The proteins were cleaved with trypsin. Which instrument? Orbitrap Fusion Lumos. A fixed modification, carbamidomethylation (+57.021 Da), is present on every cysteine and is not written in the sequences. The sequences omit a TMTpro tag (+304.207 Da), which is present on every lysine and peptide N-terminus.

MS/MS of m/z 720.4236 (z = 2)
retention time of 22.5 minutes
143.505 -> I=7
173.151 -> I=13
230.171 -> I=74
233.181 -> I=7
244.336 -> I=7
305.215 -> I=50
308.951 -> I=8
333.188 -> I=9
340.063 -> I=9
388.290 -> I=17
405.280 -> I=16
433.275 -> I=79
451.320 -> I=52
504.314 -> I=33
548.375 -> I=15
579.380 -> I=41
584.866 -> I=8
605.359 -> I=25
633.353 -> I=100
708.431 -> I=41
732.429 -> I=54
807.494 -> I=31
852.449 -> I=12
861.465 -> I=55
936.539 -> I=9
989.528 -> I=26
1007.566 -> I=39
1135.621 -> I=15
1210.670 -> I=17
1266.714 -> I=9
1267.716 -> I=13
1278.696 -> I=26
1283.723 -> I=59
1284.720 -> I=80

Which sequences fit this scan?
{"QAEVEQK": "99%"}

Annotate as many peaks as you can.
451.320 y1 | 579.380 y2 | 708.431 y3 | 807.494 y4 | 936.539 y5 | 1007.566 y6 | 433.275 b1 | 504.314 b2 | 633.353 b3 | 732.429 b4 | 861.465 b5 | 989.528 b6 | 405.280 a1 | 605.359 a3 | 305.215 cleaved tag

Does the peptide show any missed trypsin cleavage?
None.

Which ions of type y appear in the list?
y1, y2, y3, y4, y5 and y6.

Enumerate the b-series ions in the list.
b1, b2, b3, b4, b5 and b6.

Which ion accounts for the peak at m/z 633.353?
The identity of the m/z 633.353 peak is b3: the first 3 residues (QAE), charge 1+.